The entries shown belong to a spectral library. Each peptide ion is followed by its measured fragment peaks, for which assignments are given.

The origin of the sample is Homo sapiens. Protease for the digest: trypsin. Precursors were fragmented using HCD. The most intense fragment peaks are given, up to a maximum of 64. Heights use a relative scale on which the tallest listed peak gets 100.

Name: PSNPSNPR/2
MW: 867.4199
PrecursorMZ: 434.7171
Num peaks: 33
97.691 8
98.984 11
110.071 25
116.017 14
121.807 10
129.103 12
134.311 11
147.112 12
167.082 19 b_2-H2O
173.456 29
175.119 44 y_1
185.092 17 b_2
196.145 34
197.129 26
210.026 16
214.156 23
225.126 18
232.141 17
272.171 22 y_2
293.229 13
299.138 19 b_3
313.357 16
369.200 20
416.239 24
440.241 33
473.249 24 y_4
570.302 97 y_5
571.294 29
626.303 100
684.347 37 y_6
739.103 15
771.378 82 y_7
782.354 18
Match confidence: almost certain, 99%

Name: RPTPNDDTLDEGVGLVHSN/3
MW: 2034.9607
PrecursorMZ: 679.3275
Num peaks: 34
162.033 9
173.459 52
175.119 20
197.540 11
210.026 28
216.100 13
245.079 11 int. DE
302.100 17 int. DEG
318.148 19
355.210 17 b_3
357.152 46 y_3
449.210 21 b_8 2+
456.222 21 y_4
494.273 14
587.818 100
626.330 79 y_6
681.334 26 b_6
744.402 33
782.419 51 y_8
796.354 49 b_7
851.365 17
857.487 22
861.434 29
879.392 36 b_8-H2O
880.381 13 b_8-NH3
897.411 70 b_8
974.500 23
982.486 18
1010.500 38 b_9
1026.482 23 y_10
1027.506 16
1077.562 31
1125.521 32 b_10
1311.578 32 b_12
Match confidence: almost certain, 99%